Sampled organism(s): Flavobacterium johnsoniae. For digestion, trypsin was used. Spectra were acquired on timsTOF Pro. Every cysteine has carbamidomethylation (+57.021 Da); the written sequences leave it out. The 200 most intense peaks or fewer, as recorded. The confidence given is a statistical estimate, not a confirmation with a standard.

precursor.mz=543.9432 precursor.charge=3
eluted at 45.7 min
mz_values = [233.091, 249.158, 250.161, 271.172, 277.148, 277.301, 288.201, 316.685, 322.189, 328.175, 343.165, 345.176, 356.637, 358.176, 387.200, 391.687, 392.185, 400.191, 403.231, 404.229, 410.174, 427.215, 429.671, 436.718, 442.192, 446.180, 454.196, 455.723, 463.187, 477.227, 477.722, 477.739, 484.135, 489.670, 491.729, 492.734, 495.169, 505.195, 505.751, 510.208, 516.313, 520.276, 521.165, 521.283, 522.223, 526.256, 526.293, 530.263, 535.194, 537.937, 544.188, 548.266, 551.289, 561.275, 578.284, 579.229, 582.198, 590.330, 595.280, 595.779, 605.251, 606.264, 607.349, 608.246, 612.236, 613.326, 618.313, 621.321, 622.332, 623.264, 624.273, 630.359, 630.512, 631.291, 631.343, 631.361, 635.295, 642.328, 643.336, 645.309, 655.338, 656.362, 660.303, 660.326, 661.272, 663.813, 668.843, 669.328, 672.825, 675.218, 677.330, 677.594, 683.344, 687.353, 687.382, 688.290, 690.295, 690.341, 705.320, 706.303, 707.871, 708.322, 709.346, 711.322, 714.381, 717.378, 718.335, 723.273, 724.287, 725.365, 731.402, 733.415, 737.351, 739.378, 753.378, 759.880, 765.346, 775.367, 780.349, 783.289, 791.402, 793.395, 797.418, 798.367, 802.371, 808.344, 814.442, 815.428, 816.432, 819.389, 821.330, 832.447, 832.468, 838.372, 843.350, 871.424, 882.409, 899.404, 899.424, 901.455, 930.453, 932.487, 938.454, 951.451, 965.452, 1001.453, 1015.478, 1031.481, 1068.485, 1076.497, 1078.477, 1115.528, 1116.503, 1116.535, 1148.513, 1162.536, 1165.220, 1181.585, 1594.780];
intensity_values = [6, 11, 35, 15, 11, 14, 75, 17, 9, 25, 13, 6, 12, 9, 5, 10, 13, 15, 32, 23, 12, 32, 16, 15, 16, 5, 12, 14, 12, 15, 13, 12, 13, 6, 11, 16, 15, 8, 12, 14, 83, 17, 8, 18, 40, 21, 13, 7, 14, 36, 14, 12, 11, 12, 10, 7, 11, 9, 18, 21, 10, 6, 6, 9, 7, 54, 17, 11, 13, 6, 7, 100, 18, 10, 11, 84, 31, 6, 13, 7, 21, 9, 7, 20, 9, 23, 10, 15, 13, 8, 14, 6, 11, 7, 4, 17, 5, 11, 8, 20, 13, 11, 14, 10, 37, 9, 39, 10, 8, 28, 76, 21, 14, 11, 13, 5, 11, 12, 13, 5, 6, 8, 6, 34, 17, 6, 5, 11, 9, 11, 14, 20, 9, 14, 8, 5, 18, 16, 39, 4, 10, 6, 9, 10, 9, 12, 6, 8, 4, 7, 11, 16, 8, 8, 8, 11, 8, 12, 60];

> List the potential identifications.
YLKDYDTTNLDIR
Match confidence: secure

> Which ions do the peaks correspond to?
ion	m/z
a2+	249.158
y2-NH3+	271.172
y2+	288.201
y3+	403.231
b8-H2O++	491.729
int DYDT	495.169
y4+	516.313
b4+	520.276
precursor-H2O+++	537.937
y5-NH3+	613.326
y5+	630.359
y11++	677.330
b5+	683.344
y6-NH3+	714.381
y12-NH3++	725.365
y6+	731.402
b6-H2O+	780.349
b6+	798.367
y7-H2O+	814.442
y7-NH3+	815.428
y7-NH3+ 13C	816.432
y7+	832.447
a7+	871.424
b7+	899.424
y8-NH3+	930.453

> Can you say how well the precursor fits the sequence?
The m/z should be 543.9421 in theory, so the error is +1.9 ppm.

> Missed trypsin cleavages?
1 found, after K3.

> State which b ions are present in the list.
b4, b5, b6 and b7.

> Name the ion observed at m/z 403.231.
Ion: y3+. m/z: 403.231. Corresponds to the last 3 residues (DIR), charge 1+.